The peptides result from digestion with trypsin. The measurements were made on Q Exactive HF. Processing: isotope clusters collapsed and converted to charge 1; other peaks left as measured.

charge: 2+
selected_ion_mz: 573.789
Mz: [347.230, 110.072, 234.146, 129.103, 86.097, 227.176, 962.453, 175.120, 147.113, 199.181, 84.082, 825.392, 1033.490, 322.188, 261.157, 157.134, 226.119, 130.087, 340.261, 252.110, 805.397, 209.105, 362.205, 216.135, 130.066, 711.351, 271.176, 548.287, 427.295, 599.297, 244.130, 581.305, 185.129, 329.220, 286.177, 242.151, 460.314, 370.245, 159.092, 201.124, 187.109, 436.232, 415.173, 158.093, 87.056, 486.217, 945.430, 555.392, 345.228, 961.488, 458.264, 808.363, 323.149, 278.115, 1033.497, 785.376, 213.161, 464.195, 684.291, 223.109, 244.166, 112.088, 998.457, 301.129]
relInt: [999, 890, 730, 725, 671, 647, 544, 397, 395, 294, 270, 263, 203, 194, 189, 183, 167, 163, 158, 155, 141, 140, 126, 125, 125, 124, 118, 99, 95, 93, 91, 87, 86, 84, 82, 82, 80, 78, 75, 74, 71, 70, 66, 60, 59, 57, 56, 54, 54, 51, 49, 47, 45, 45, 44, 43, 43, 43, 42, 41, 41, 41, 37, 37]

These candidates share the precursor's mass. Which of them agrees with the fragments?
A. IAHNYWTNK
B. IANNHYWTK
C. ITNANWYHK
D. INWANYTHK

A

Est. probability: 0.99
Labelled peaks: 110.072 imm H, 129.103 y(1)-H2O, 86.097 imm L/I, 962.453 y(7), 147.113 y(1), 84.082 imm K-NH3, 825.392 y(6), 1033.490 y(8), 322.188 b(3), 261.157 y(2), 157.134 a(2), 130.087 y(1)-NH3, 252.110 int. HN, 209.105 int. AH, 362.205 y(3), 711.351 y(5), 548.287 y(4), 599.297 b(5), 244.130 y(2)-NH3, 185.129 b(2), 159.092 imm W, 436.232 b(4), 415.173 int. HNY, 87.056 imm N, 945.430 y(7)-NH3, 808.363 y(6)-NH3, 323.149 int. AHN, 278.115 int. NY, 785.376 b(6), 464.195 int. NYW